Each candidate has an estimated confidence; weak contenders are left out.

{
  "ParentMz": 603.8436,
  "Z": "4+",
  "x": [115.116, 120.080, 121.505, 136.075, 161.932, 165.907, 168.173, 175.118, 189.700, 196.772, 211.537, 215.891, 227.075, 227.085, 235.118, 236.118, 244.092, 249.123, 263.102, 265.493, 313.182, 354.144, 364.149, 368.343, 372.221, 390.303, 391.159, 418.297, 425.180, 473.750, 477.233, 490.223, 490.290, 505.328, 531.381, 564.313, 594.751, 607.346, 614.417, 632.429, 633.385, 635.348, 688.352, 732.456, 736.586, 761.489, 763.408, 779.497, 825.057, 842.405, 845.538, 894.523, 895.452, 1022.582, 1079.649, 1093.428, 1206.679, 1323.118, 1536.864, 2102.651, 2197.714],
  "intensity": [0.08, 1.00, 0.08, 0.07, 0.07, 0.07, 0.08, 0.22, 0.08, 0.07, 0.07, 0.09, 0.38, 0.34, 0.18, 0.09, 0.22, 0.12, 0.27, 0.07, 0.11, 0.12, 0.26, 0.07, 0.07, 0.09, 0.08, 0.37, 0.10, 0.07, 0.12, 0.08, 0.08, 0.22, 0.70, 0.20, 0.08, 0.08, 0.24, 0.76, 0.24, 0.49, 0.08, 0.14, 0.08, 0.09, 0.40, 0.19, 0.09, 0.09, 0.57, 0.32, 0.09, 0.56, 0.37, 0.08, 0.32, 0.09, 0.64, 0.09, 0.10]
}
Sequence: [+304.2071]-TVQVIPHITNEIQAFIER
Confidence: secure, 99%
PTMs: a TMTpro tag on the N-terminus
Chemical formula: C103[13C]7H179N27[15N]2O31
Calculated monoisotopic mass: 2411.3497 Da
Precursor error: -1.8 ppm
Intensity explained: 38%
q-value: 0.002
Peak identities: 175.118 y1; 564.313 y4; 635.348 y5; 763.408 y6; 505.328 b2; 633.385 b3; 732.456 b4; 845.538 b5; 1079.649 b7; 1536.864 b11; 1206.679 prec^2; 120.080 Imm-F

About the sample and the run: The protease used was trypsin. Which instrument? Orbitrap Exploris 480. Processing: isotope clusters collapsed and converted to charge 1; other peaks left as measured.